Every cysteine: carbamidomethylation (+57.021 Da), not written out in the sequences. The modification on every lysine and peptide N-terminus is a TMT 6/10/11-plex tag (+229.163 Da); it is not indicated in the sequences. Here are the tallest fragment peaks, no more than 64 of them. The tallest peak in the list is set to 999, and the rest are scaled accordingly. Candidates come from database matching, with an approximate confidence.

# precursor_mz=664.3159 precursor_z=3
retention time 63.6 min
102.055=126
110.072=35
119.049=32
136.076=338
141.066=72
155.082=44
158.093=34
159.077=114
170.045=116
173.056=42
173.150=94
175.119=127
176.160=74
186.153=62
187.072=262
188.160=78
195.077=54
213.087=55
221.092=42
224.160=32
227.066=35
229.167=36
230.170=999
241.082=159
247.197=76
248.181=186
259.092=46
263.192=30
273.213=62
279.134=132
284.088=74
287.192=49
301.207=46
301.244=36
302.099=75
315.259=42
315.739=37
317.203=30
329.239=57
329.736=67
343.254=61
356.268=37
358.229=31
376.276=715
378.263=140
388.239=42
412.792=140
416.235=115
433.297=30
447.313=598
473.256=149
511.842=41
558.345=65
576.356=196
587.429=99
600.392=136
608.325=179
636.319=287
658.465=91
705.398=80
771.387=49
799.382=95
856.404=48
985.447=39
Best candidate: GEGYYGEDGEEEAK (prob. 0.99)
Modified residues: only the fixed ones; Formula: C80[13C]8H129N17[15N]2O33; Error: +2.5 ppm; Share of listed intensity explained: 57%; Backbone bonds with an ion: 11 of 13; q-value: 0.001; Protein's organism: Emiliania huxleyi; Order not shown by the fragments: D8-E10
Peak labels:
whole tag 230.17
y1 376.28
y2 447.31
imm Y 136.08
b4 636.32
y3 576.36
a4 608.33
b3 473.26
imm E 102.06
b2 416.24
b5 799.38
y4 705.40
int(GED) 302.10
int(GED-18) 284.09
y3-18 558.35
a5 771.39
b1 287.19
b6 856.40
a2 388.24
b7 985.45
y2(2+) 224.16

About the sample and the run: Sample from Emiliania huxleyi. Cells sonicated in SDS buffer, FASP/on-filter tryptic digest, TMT labelling, C18 desalting; nanoLC (EASY-nLC 1000, C18, 4 h gradient) on Q Exactive HF. The sample was digested using trypsin. Fragmentation by HCD; spectra measured on Q Exactive HF.